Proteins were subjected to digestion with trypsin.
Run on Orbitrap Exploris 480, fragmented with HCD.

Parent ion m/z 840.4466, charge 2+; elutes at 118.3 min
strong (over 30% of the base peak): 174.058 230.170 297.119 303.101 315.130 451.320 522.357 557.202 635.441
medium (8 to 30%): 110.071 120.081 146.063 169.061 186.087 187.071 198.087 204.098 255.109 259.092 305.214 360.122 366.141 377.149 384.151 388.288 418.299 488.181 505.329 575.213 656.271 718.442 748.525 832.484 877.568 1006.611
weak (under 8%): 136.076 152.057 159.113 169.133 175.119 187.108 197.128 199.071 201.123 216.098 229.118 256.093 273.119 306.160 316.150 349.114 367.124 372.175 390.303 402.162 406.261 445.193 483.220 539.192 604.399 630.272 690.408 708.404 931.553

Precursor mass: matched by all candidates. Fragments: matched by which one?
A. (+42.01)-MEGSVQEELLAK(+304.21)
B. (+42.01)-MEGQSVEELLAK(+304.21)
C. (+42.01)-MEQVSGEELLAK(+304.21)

B, (+42.01)-MEGQSVEELLAK(+304.21). Matched b and y ions: 9 for A, 11 for B and 8 for C.

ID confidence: secure
Peak identities:
451.320: y1
522.357: y2
635.441: y3
748.525: y4
877.568: y5
1006.611: y6
174.058: b1
303.101: b2
360.122: b3
488.181: b4
575.213: b5
505.329: y2-NH3
557.202: b5-H2O
656.271: b6-H2O
146.063: a1
159.113: int. SV-CO
169.061: int. EG-H2O
186.087: int. GQ
187.071: int. EG
187.108: int. SV
198.087: int. QS-H2O
201.123: int. VE-CO
216.098: int. QS
229.118: int. VE
255.109: int. GQS-H2O
259.092: int. EE
273.119: int. GQS
297.119: int. EGQ-H2O
315.130: int. EGQ
316.150: int. SVE
372.175: int. EEL
402.162: int. EGQS
445.193: int. SVEE
305.214: whole tag